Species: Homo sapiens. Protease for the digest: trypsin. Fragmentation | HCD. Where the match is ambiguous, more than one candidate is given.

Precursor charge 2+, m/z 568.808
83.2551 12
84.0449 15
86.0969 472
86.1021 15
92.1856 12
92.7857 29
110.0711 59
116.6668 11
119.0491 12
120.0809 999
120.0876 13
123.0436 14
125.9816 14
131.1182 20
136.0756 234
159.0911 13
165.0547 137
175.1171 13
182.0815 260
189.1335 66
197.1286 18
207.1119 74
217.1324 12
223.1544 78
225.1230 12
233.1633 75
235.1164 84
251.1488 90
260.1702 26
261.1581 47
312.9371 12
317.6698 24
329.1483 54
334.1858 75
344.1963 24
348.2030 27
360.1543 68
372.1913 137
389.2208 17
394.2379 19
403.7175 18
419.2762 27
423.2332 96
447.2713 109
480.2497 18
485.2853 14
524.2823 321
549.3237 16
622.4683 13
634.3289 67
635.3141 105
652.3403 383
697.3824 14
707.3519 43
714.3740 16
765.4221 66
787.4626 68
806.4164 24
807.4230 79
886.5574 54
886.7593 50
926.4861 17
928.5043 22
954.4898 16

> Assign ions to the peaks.
189.1335  y1
260.1702  y2
423.2332  y3
524.2823  y4
652.3403  y5
765.4221  y6
225.1230  b2
372.1913  b3
714.3740  b6
634.3289  y5-H2O
635.3141  y5-NH3
317.6698  y5-H2O^2
207.1119  b2-H2O
84.0449  a1
197.1286  a2
344.1963  a3
233.1633  internal-LF-CO
261.1581  internal-LF
86.0969  Imm-L/I
120.0809  Imm-F
136.0756  Imm-Y

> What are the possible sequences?
(pyro)-QLFLQTYAR(me)
Reliability: almost certain

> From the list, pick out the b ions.
b2, b3 and b6.

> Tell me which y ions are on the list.
y1, y2, y3, y4, y5 and y6.